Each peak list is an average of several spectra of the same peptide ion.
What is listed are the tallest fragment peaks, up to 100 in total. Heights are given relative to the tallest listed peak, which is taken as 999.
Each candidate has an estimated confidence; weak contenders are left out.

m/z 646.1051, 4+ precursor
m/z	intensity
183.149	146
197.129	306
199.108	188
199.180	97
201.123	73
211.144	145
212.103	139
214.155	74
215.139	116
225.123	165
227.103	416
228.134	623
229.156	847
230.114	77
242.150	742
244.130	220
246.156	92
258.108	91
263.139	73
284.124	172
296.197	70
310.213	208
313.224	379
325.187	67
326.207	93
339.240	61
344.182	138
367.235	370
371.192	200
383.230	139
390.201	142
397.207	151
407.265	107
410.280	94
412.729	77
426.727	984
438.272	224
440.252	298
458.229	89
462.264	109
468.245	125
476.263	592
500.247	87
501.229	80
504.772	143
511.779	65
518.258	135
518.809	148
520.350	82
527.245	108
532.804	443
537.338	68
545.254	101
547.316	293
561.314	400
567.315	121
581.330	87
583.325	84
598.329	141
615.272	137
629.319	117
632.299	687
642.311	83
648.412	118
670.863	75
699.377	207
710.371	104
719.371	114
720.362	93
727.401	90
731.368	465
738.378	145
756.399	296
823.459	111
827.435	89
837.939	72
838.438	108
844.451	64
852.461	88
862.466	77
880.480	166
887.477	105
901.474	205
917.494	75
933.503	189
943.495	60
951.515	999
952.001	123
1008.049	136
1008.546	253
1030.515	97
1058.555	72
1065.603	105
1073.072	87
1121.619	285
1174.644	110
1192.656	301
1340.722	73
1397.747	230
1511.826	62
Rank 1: AVGLPEIQVIRDLFEGLVNQNEK (0.99)
Modifications: none
Formula: C115H189N31O36
Calculated monoisotopic mass: 2580.3912 Da
Intensity explained: 30%
Backbone bonds with an ion: 13 of 22
Stretches of unproven order: A1-G3, L4-P5, I10-F14, N21-K23
Fragment assignments: 228.134 -> b(3), 367.235 -> int VGLP, 371.192 -> int EIQ, 390.201 -> y(3), 397.207 -> int GLPE, 410.280 -> a(5), 438.272 -> b(5), 468.245 -> int PEIQ, 500.247 -> y(4)-H2O, 501.229 -> y(4)-NH3, 518.258 -> y(4), 567.315 -> b(6), 615.272 -> y(5)-NH3, 632.299 -> y(5), 731.368 -> y(6), 837.939 -> y(14)++, 838.438 -> y(14)++ 13C, 844.451 -> y(7), 887.477 -> y(15)++, 901.474 -> y(8), 951.515 -> y(16)++, 952.001 -> y(16)++ 13C, 1008.049 -> y(17)++, 1008.546 -> y(17)++ 13C, 1030.515 -> y(9)

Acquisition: Sampled organism(s): Escherichia coli. Note that fragmentation was by HCD.